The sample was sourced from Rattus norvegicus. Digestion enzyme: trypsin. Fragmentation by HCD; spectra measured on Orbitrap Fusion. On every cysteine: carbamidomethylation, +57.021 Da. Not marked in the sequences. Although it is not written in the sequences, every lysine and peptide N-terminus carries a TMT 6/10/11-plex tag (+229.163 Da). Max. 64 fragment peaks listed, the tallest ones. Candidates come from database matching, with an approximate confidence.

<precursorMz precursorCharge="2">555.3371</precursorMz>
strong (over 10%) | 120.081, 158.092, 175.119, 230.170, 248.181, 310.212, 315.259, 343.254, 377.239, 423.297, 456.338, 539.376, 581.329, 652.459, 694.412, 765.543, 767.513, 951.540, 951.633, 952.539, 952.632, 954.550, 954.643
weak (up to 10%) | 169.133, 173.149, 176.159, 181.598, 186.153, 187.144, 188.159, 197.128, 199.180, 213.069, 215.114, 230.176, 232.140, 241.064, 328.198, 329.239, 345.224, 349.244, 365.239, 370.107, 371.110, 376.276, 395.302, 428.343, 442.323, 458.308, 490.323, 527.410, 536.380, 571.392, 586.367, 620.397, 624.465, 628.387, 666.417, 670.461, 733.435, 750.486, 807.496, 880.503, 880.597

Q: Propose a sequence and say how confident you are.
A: {"FFGLLAGR": "99%"}

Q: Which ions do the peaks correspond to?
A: 120.081 is imm(F); 158.092 is y1-NH3; 175.119 is y1; 215.114 is y2-NH3; 230.170 is cleaved tag; 232.140 is y2; 349.244 is a1; 377.239 is b1; 581.329 is b3; 586.367 is y6; 666.417 is a4; 694.412 is b4; 733.435 is y7; 807.496 is b5
Another precursor seems to contribute: LPVLLLGR/2 at m/z 555.38, with 345.224 is y3; 458.308 is y4; 539.376 is b3; 571.392 is y5; 652.459 is b4; 670.461 is y6; 765.543 is b5; 767.513 is y7